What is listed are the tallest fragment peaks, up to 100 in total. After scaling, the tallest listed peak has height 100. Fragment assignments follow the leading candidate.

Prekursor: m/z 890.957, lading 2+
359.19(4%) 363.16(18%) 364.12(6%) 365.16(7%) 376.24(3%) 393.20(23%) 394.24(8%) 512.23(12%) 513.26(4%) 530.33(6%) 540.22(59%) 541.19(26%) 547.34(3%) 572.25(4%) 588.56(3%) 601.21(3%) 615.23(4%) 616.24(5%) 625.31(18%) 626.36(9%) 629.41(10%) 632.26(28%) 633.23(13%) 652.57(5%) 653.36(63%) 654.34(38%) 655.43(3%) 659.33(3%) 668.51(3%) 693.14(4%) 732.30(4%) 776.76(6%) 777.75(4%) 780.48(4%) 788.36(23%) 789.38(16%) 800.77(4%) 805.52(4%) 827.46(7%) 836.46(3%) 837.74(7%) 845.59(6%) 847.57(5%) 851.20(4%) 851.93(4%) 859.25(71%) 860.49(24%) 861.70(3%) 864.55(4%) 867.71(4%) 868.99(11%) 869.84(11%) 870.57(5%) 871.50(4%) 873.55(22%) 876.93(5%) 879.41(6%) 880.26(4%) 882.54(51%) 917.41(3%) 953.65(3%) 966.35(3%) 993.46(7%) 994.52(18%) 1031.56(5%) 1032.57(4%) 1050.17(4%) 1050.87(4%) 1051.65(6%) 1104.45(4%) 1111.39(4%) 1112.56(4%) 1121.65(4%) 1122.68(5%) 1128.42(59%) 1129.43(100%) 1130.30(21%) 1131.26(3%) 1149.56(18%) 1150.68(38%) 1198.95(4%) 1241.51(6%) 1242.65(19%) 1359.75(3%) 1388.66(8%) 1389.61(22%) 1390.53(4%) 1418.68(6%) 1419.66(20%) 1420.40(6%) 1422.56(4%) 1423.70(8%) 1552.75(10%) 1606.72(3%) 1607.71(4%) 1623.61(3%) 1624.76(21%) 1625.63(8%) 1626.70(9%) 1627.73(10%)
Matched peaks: 363.16 is y3; 364.12 is y3 M+1; 365.16 is a1; 393.20 is b1; 394.24 is b1 M+1; 512.23 is a2; 540.22 is b2; 541.19 is b2 M+1; 615.23 is y6-NH3; 625.31 is a3; 632.26 is y6; 633.23 is y6 M+1; 653.36 is b3; 732.30 is b4-H2O; 788.36 is y8; 836.46 is a5; 847.57 is b5-NH3; 864.55 is b5; 917.41 is y9; 993.46 is b6; 1031.56 is y10; 1128.42 is y11; 1149.56 is b8; 1241.51 is y12; 1388.66 is y13; 1418.68 is b11; 1606.72 is b13
Candidate: (+229.16)-YFIPNEGVPGDSTR
Estimated probability: 99%
Competing matches: -
PTMs: a TMT 6/10/11-plex tag on the N-terminus
Formula: C77[13C]4H122N19[15N]O25
Calculated monoisotopic mass: 1779.8995 Da
Cleavages seen: 9 of 13
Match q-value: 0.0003
Organism: Homo sapiens

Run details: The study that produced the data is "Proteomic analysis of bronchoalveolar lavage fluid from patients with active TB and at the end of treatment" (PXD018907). The specimen is from Homo sapiens. Sample details: material: bronchoalveolar lavage fluid supernatant; mixed groups: active TB pretreatment and end of treatment in one TMT set; extract: albumin and IgG depleted, C18 StageTip fractionated peptides; fraction: fraction 3. Digestion: trypsin. How were the spectra acquired? On Orbitrap Fusion Lumos, using CID. Fragments were measured at unit resolution, so match them within 0.5 m/z.